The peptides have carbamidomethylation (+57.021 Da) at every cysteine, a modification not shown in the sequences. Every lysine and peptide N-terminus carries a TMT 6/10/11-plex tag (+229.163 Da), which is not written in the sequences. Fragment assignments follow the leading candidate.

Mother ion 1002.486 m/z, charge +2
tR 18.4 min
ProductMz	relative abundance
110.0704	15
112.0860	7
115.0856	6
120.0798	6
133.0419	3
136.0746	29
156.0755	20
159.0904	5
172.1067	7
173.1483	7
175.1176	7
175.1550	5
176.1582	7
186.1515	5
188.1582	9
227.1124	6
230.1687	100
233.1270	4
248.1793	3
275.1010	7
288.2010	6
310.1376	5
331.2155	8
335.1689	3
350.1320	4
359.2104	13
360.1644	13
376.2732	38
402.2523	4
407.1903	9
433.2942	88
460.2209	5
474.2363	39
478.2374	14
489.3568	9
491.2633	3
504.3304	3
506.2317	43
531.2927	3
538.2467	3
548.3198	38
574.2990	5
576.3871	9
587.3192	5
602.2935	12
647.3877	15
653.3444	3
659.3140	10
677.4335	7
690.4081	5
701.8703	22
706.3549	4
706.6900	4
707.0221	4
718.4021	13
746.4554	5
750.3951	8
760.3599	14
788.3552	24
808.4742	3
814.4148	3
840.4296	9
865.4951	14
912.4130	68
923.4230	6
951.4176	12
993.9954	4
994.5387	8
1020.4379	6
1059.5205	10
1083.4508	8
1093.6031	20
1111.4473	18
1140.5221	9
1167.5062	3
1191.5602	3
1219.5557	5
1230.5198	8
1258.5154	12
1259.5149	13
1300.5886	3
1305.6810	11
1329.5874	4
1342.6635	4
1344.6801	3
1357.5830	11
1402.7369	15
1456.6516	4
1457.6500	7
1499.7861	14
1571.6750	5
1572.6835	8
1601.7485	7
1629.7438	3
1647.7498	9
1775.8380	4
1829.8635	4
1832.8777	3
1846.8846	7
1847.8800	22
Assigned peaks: 120.0798 [immonium F]; 133.0419 [immonium C(cam)]; 136.0746 [immonium Y]; 230.1687 [tag ion]; 331.2155 [a1+]; 350.1320 [internal-GEY]; 359.2104 [b1+]; 376.2732 [y1+]; 433.2942 [y2+]; 474.2363 [b2+]; 531.2927 [y3-NH3+]; 548.3198 [y3+]; 574.2990 [a3+]; 602.2935 [b3+]; 647.3877 [y4+]; 659.3140 [b4+]; 746.4554 [y5+]; 760.3599 [a5+]; 788.3552 [b5+]; 923.4230 [a6+]; 951.4176 [b6+]; 1083.4508 [a7+]; 1111.4473 [b7+]; 1230.5198 [a8+]; 1258.5154 [b8+]; 1259.5149 [b8+ 13C]; 1329.5874 [a9+]; 1357.5830 [b9+]; 1456.6516 [b10+]; 1571.6750 [b11+]; 1572.6835 [b11+ 13C]
Call: EDQGEYCFVVDGK [0.99]
Calculated monoisotopic mass: 2002.9712 Da
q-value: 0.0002
Residues whose order the peaks leave open: none

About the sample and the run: The protease used was trypsin. Ions fragmented via HCD.